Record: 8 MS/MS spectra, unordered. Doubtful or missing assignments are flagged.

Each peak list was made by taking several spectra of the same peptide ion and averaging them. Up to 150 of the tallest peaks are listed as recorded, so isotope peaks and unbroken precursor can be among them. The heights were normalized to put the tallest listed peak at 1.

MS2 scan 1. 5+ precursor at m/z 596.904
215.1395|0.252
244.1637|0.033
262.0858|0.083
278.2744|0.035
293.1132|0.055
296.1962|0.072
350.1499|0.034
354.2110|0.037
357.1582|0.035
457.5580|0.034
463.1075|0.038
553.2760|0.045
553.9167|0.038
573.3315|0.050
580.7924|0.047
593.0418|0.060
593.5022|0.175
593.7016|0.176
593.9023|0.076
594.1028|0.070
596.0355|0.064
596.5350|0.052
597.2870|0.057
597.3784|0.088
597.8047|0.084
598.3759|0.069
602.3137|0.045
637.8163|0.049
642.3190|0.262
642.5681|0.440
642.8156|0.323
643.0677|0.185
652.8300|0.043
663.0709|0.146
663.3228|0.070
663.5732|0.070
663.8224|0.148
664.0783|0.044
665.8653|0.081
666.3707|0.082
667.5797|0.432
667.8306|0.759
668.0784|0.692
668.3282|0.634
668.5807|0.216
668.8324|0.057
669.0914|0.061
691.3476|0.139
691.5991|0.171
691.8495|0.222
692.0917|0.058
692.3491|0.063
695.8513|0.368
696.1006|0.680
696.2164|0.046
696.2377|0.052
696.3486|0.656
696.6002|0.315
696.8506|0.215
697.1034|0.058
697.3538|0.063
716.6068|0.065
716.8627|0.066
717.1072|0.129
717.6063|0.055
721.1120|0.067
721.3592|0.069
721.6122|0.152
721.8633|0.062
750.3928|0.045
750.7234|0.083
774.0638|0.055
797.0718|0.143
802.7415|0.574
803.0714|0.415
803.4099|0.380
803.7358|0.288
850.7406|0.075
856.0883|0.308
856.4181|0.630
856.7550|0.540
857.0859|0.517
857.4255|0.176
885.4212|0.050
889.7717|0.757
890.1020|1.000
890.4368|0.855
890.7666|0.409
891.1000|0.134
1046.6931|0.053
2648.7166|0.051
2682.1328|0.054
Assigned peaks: 890.1020: y23^3 iso1; 890.4368: y23^3 iso2; 889.7717: y23^3; 856.4181: y22^3 iso1; 802.7415: y21^3; 856.7550: y22^3 iso2; 857.0859: y22^3 iso3; 803.0714: y21^3 iso1; 890.7666: y23^3 iso3; 803.4099: y21^3 iso2; 856.0883: y22^3; 803.7358: y21^3 iso3; 691.8495: b13^2; 593.7016: p-NH3^5 iso1; 593.5022: p-NH3^5; 666.3707: y11^2 iso1; 665.8653: y11^2; 593.9023: p-NH3^5 iso2; 296.1962: b3-H2O; 594.1028: p-NH3^5 iso3; 692.3491: b13^2 iso1; 354.2110: int QKP; 244.1637: y2
Top candidate: VTITC(cam)SASSRVGYMHWYQQKPGKAPK
Certainty: low, 60%

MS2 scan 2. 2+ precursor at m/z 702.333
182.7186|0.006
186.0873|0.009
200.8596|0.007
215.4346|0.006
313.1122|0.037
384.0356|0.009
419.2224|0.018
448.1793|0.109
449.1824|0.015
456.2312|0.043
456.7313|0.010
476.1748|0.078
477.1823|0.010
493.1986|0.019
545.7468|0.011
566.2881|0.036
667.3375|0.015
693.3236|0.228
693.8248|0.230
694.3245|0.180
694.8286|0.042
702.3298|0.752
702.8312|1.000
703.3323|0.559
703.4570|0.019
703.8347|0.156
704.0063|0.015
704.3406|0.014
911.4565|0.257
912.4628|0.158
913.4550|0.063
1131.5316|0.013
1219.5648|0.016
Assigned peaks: 702.8312: p^2 iso1; 702.3298: p^2; 703.3323: p^2 iso2; 911.4565: y9; 693.8248: p-NH3^2; 693.3236: p-H2O^2; 694.3245: p-NH3^2 iso1; 912.4628: y9 iso1; 703.8347: p^2 iso3; 476.1748: b5-NH3; 913.4550: y9 iso2; 456.2312: y9^2; 694.8286: p-NH3^2 iso2; 313.1122: b4-NH3; 566.2881: y6; 493.1986: b5; 419.2224: y5; 667.3375: y7; 1131.5316: y11; 477.1823: b5-NH3 iso1; 456.7313: y9^2 iso1; 186.0873: b2
Top candidate: QGSGYPFTFGGGTK
Certainty: high, 90%

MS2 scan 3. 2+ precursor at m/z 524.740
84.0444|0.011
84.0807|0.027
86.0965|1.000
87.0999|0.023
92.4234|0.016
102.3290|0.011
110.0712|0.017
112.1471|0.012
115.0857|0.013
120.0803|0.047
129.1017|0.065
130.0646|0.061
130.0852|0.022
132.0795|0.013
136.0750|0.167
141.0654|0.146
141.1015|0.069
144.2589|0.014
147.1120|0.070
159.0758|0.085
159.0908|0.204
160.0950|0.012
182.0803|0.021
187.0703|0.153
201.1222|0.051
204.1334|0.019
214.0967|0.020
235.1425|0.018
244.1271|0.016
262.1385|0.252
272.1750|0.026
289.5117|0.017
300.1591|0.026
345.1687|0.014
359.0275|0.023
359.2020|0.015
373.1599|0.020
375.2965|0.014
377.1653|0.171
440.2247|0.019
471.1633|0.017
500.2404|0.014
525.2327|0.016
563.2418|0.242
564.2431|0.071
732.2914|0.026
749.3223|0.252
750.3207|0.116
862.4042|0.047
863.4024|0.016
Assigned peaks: 86.0965: imm(L/I); 749.3223: y5; 262.1385: y2; 563.2418: y4; 159.0908: imm(W); 377.1653: y3; 187.0703: b2; 750.3207: y5 iso1; 159.0758: a2; 564.2431: y4 iso1; 147.1120: y1; 129.1017: y1-H2O; 862.4042: y6; 84.0807: imm(K-NH3); 732.2914: y5-NH3; 87.0999: imm(L/I) iso1; 130.0852: y1-NH3; 373.1599: int WW; 863.4024: y6 iso1; 244.1271: y2-H2O; 345.1687: int WW-CO; 160.0950: imm(W) iso1
Top candidate: ADIWWDDK
Certainty: very high, 99%

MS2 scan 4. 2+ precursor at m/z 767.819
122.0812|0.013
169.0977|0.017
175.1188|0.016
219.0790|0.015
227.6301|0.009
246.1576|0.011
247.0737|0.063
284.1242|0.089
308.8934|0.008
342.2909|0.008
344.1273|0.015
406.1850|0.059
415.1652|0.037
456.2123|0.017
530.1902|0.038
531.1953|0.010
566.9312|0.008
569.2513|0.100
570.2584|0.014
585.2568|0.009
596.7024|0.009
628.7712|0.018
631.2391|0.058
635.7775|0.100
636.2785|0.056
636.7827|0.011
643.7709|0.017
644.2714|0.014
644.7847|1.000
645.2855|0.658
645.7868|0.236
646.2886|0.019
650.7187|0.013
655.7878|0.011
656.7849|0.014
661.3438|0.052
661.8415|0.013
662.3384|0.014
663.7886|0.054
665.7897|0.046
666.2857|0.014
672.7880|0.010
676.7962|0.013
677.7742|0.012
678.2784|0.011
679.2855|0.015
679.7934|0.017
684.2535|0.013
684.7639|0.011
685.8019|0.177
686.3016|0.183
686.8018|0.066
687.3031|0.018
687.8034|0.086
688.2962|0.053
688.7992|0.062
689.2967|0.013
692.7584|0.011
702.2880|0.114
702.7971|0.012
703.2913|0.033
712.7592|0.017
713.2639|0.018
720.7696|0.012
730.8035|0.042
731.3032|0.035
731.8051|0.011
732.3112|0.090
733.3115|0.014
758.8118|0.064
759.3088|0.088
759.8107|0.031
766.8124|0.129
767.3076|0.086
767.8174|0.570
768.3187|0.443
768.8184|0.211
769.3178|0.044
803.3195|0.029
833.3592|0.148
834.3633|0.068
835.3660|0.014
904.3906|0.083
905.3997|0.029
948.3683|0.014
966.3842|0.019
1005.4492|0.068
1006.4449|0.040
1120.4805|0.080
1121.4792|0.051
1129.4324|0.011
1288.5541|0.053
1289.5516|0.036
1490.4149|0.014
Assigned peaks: 644.7847: y11^2; 645.2855: y11^2 iso1; 767.8174: p^2; 768.3187: p^2 iso1; 645.7868: y11^2 iso2; 768.8184: p^2 iso2; 833.3592: y6; 702.2880: b7; 635.7775: y11-H2O^2; 569.2513: y4; 732.3112: y5; 284.1242: int DPA; 759.3088: p-NH3^2; 904.3906: y7; 1120.4805: y9; 834.3633: y6 iso1; 1005.4492: y8; 758.8118: p-H2O^2; 247.0737: b2; 406.1850: y3; 631.2391: b6; 636.2785: y11-H2O^2 iso1; 1288.5541: y11; 1121.4792: y9 iso1; 769.3178: p^2 iso3; 1006.4449: y8 iso1; 530.1902: b5; 415.1652: b4; 1289.5516: y11 iso1; 703.2913: b7 iso1; 759.8107: p-NH3^2 iso1; 803.3195: b8; 905.3997: y7 iso1; 646.2886: y11^2 iso3; 966.3842: b9; 169.0977: int PA; 456.2123: int PADTA; 175.1188: y1; 344.1273: b3; 219.0790: a2; 570.2584: y4 iso1; 835.3660: y6 iso2; 733.3115: y5 iso1; 948.3683: b9-H2O; 684.2535: b7-H2O; 636.7827: y11-H2O^2 iso2; 1129.4324: b10; 246.1576: y2; 531.1953: b5 iso1
Top candidate: MDPADTATYYC(cam)AR
Certainty: very high, 99%

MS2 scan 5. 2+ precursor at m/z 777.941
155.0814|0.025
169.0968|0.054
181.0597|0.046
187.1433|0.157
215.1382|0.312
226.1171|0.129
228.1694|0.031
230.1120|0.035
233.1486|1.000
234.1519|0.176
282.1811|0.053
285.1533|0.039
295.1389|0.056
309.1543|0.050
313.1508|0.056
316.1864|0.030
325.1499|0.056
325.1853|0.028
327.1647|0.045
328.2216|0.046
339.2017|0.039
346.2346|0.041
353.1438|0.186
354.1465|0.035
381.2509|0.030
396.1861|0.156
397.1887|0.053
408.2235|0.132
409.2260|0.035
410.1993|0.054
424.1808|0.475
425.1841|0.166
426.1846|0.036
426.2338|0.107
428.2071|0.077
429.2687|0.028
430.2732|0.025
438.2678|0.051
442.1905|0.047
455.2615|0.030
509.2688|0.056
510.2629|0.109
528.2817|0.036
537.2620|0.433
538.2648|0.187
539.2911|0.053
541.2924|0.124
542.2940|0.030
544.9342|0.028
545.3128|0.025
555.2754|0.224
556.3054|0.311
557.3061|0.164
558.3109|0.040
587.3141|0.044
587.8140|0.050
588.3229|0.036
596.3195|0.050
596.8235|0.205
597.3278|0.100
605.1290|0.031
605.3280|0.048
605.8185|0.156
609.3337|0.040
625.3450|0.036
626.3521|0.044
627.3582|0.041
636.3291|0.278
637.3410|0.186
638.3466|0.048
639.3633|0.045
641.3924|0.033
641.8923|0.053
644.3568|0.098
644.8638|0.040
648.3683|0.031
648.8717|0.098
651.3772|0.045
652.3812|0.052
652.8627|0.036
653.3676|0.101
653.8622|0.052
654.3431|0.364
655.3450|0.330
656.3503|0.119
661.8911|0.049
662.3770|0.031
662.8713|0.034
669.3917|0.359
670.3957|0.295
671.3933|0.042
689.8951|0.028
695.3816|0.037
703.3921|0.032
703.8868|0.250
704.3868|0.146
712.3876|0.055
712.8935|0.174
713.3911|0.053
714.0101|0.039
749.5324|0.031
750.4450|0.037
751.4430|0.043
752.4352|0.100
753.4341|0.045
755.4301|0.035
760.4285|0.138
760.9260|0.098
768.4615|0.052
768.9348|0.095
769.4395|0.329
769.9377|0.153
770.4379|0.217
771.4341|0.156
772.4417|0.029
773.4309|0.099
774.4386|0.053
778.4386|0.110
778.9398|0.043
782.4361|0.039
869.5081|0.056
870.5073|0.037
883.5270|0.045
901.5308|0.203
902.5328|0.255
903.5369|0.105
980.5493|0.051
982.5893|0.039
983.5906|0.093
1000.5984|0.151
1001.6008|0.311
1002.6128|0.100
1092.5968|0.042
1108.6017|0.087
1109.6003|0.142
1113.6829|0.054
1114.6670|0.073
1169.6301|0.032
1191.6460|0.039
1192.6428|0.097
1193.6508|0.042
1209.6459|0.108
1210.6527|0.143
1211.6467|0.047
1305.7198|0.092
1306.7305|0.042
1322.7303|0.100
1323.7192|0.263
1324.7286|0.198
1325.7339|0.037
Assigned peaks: 233.1486: y2; 424.1808: b5-H2O; 537.2620: b6-H2O; 654.3431: b7; 215.1382: y2-H2O; 636.3291: b7-H2O; 703.8868: b14-NH3^2; 555.2754: b6; 901.5308: y8; 538.2648: b6-H2O iso1; 637.3410: b7-H2O iso1; 353.1438: b4-H2O; 234.1519: y2 iso1; 425.1841: b5-H2O iso1; 1000.5984: y9; 704.3868: b14-NH3^2 iso1; 1210.6527: b12 iso1; 226.1171: int GPA; 541.2924: int PTQTL; 1209.6459: b12; 1322.7303: b13; 773.4309: y7; 768.9348: p-H2O^2; 983.5906: y9-NH3; 1305.7198: b13-NH3; 1108.6017: b11; 428.2071: int PTQT; 313.1508: int SGPA; 712.3876: b14^2; 1113.6829: y10; 169.0968: int PA; 774.4386: y7 iso1; 282.1811: int PAL; 980.5493: b10; 596.3195: b12-H2O^2; 309.1543: int PTQ-H2O; 605.3280: b12^2; 638.3466: b7-H2O iso2; 442.1905: b5; 1211.6467: b12 iso2; 328.2216: y3-H2O; 883.5270: y8-H2O; 327.1647: int PTQ; 626.3521: a7; 1306.7305: b13-NH3 iso1; 346.2346: y3; 339.2017: int GPAL; 1191.6460: b12-H2O; 982.5893: y9-H2O; 782.4361: b8; 426.1846: b5-H2O iso2; 652.8627: b13-H2O^2; 354.1465: b4-H2O iso1; 230.1120: int TQ; 755.4301: y7-H2O; 641.3924: y12^2; 703.3921: b14-H2O^2; 228.1694: int VK; 455.2615: int KPTQ; 381.2509: int PALV; 316.1864: int TLT; 542.2940: int PTQTL iso1; 429.2687: y4-H2O; 155.0814: int GP
Top candidate: ESGPALVKPTQTLTL
Certainty: very high, 99%

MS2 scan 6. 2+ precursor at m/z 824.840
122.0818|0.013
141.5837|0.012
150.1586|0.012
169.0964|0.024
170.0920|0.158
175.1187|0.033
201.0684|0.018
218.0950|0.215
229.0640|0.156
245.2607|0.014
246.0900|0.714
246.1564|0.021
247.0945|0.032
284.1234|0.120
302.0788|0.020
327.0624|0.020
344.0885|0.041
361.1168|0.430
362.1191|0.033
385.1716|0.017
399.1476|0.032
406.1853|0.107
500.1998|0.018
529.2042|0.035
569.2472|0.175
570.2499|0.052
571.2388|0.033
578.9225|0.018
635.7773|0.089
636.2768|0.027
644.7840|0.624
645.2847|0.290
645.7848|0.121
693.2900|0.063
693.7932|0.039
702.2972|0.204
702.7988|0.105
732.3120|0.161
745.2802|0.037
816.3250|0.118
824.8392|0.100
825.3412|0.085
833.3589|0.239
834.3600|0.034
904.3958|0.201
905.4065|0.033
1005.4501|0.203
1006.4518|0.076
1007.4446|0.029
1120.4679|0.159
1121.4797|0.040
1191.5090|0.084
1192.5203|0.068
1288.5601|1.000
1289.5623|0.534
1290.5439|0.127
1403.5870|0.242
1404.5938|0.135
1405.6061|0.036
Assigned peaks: 1288.5601: y11; 246.0900: b2; 644.7840: y11^2; 1289.5623: y11 iso1; 361.1168: b3; 645.2847: y11^2 iso1; 1403.5870: y12; 833.3589: y6; 218.0950: a2; 702.2972: y12^2; 1005.4501: y8; 904.3958: y7; 569.2472: y4; 732.3120: y5; 1120.4679: y9; 229.0640: b2-NH3; 1404.5938: y12 iso1; 645.7848: y11^2 iso2; 284.1234: int DPA; 816.3250: b8; 406.1853: y3; 702.7988: y12^2 iso1; 824.8392: p^2; 635.7773: y11-H2O^2; 825.3412: p^2 iso1; 1191.5090: y10; 1006.4518: y8 iso1; 1192.5203: y10 iso1; 693.2900: y12-H2O^2; 570.2499: y4 iso1; 344.0885: b3-NH3; 1121.4797: y9 iso1; 693.7932: y12-H2O^2 iso1; 745.2802: b7; 1405.6061: y12 iso2; 529.2042: b5; 834.3600: y6 iso1; 175.1187: y1; 905.4065: y7 iso1; 362.1191: b3 iso1; 399.1476: int DPAD; 247.0945: b2 iso1; 1007.4446: y8 iso2; 636.2768: y11-H2O^2 iso1; 169.0964: int PA; 246.1564: y2; 385.1716: int PADT
Top candidate: NMDPADTATYYC(cam)AR
Certainty: very high, 99%

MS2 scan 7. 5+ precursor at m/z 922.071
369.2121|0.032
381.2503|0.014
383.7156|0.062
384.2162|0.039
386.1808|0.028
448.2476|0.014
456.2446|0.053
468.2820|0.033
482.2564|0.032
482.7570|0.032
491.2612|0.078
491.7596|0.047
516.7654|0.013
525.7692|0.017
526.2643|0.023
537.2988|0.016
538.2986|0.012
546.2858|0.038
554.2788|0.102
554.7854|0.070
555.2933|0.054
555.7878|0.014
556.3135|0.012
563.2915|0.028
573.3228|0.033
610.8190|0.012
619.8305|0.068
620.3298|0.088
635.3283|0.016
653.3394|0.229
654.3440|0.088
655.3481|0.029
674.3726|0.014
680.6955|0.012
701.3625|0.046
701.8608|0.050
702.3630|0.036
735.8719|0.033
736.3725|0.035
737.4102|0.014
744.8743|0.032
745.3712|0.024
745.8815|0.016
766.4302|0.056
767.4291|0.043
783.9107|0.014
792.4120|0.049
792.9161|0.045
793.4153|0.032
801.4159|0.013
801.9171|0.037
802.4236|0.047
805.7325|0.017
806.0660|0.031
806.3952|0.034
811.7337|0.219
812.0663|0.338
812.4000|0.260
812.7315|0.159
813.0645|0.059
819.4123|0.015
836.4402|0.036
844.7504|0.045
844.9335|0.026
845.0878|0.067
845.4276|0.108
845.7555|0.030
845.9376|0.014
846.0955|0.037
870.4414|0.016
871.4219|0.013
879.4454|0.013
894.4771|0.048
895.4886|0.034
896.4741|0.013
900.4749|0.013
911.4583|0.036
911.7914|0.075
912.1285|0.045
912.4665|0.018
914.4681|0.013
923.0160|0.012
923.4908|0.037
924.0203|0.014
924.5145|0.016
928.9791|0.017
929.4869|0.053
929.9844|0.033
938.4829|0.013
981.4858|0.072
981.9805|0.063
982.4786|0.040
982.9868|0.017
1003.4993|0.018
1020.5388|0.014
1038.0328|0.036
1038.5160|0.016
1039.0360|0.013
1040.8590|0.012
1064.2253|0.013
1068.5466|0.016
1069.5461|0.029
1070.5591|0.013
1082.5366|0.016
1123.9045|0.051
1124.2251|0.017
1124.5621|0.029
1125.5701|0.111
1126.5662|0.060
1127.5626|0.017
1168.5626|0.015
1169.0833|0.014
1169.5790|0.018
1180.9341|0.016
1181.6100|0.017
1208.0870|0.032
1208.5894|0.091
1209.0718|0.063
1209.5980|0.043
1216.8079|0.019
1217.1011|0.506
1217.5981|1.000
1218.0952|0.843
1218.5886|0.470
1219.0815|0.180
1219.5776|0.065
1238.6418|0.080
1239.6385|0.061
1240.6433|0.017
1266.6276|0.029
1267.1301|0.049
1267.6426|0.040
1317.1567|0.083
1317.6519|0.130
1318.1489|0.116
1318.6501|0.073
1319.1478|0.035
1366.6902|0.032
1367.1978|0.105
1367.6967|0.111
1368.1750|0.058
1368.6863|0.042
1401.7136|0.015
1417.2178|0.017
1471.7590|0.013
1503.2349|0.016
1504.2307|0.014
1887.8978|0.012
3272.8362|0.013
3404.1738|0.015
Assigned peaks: 1217.5981: y22^2 iso1; 1218.0952: y22^2 iso2; 1217.1011: y22^2; 1218.5886: y22^2 iso3; 812.0663: y22^3 iso1; 812.4000: y22^3 iso2; 653.3394: b6; 811.7337: y22^3; 812.7315: y22^3 iso3; 1317.6519: y24^2 iso1; 1318.1489: y24^2 iso2; 1125.5701: b11; 845.4276: y23^3 iso2; 554.2788: b5; 1208.5894: y22-NH3^2; 654.3440: b6 iso1; 620.3298: b12^2 iso1; 1317.1567: y24^2; 1238.6418: b12; 491.2612: b9^2; 911.7914: y25^3 iso1; 1318.6501: y24^2 iso3; 619.8305: b12^2; 845.0878: y23^3 iso1; 1209.0718: y22-NH3^2 iso1; 383.7156: b7^2; 1239.6385: b12 iso1; 1126.5662: b11 iso1; 766.4302: b7; 929.4869: b18-NH3^2; 701.8608: b13^2 iso1; 792.4120: b15-H2O^2; 1267.1301: b25^2 iso1; 894.4771: b8; 491.7596: b9^2 iso1; 701.3625: b13^2; 792.9161: b15-H2O^2 iso1; 844.7504: y23^3; 912.1285: y25^3 iso2; 767.4291: b7 iso1; 1267.6426: b25^2 iso2; 384.2162: b7^2 iso1; 546.2858: y5; 702.3630: b13^2 iso2; 1038.0328: b20^2; 911.4583: y25^3; 736.3725: b14-NH3^2; 895.4886: b8 iso1; 929.9844: b18-NH3^2 iso1; 735.8719: b14-H2O^2; 744.8743: b14^2; 482.2564: b9-H2O^2; 1208.0870: y22-H2O^2; 1366.6902: y25^2; 482.7570: b9-H2O^2 iso1; 793.4153: b15-H2O^2 iso2; 845.7555: y23^3 iso3; 655.3481: b6 iso2; 1266.6276: b25^2; 386.1808: b3; 563.2915: b11^2; 844.9335: b16^2; 745.3712: b14^2 iso1; 526.2643: b10-NH3^2; 912.4665: y25^3 iso3; 1169.5790: y21^2 iso2; 525.7692: b10-H2O^2; 928.9791: b18-H2O^2; 1127.5626: b11 iso2; 1240.6433: b12 iso2; 635.3283: b6-H2O; 745.8815: b14^2 iso2; 1068.5466: b10; 1503.2349: y28^2; 1168.5626: y21^2; 1401.7136: b13; 674.3726: y6; 381.2503: int PAVL; 1169.0833: y21^2 iso1; 879.4454: b17-H2O^2; 801.4159: b15^2; 1887.8978: y16-NH3; 610.8190: b12-H2O^2
Top candidate: HTFPAVLQSSGLYSLSSVVTVPSSSLGTQTYIC(cam)NVNHKPSNTK
Certainty: very high, 99%

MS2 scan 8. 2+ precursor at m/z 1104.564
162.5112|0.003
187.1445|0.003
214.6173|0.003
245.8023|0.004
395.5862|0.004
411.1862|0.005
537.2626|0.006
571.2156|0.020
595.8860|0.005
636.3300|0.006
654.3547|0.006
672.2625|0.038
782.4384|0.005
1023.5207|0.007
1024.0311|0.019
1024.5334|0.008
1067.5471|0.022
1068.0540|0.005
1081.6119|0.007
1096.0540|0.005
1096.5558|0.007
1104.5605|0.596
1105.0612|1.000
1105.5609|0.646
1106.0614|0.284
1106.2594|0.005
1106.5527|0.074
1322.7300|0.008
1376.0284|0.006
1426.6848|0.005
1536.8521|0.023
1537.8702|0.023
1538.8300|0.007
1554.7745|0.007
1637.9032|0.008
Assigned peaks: 1105.0612: p^2 iso1; 1105.5609: p^2 iso2; 1104.5605: p^2; 1106.0614: p^2 iso3; 672.2625: y6; 1536.8521: b15; 1537.8702: b15 iso1; 571.2156: y5; 1322.7300: b13; 1637.9032: b16; 1096.5558: p-NH3^2 iso1; 1023.5207: b19^2; 1554.7745: y14; 636.3300: b7-H2O; 537.2626: b6-H2O; 1096.0540: p-NH3^2; 411.1862: y4; 1426.6848: y13; 782.4384: b8
Top candidate: ESGPALVKPTQTLTLTC(cam)TFSG
Certainty: high, 90%

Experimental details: Peptide fragmentation: HCD.